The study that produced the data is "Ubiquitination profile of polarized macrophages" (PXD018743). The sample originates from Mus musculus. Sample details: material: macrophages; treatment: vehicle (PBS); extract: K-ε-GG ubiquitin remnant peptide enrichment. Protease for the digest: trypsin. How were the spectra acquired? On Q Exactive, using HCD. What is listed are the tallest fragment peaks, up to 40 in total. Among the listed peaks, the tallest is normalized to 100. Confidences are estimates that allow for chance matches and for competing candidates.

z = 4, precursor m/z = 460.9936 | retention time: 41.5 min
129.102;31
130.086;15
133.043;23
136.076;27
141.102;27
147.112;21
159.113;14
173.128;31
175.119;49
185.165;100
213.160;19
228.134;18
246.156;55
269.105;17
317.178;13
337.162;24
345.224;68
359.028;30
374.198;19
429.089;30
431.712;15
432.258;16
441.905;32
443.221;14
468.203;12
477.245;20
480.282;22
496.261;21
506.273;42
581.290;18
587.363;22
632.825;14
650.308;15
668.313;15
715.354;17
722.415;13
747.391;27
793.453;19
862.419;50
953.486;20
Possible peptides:
  VIAQHMLSVDC(+57.02)K(+114.04)VAR - very high, 99%
Modifications: carbamidomethylation on C11 and a diglycine remnant of ubiquitin on K12
Calculated monoisotopic mass: 1839.9448 Da
Explained intensity: 49%
Bond coverage: 8 of 14
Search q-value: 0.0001
Protein match: Breast cancer anti-estrogen resistance protein 3 homolog (Bcar3, Q9QZK2)
Measured neutral mass: 1839.945 Da
Residues the ladder does not order: V1-I2, A3-Q4, H5-V9
Marked peaks:
129.102;31 ?
130.086;15 ?
133.043;23 imm. C(cam)
136.076;27 ?
141.102;27 ?
147.112;21 ?
159.113;14 ?
173.128;31 ?
175.119;49 y1+
185.165;100 a2+
213.160;19 b2+
228.134;18 ?
246.156;55 y2+
269.105;17 internal HM
317.178;13 ?
337.162;24 internal AQH
345.224;68 y3+
359.028;30 ?
374.198;19 y5++
429.089;30 ?
431.712;15 y6++
432.258;16 ?
441.905;32 ?
443.221;14 ?
468.203;12 internal AQHM
477.245;20 ?
480.282;22 ?
496.261;21 ?
506.273;42 ?
581.290;18 ?
587.363;22 y4+
632.825;14 ?
650.308;15 ?
668.313;15 ?
715.354;17 y11++
722.415;13 ?
747.391;27 y5+
793.453;19 ?
862.419;50 y6+
953.486;20 ?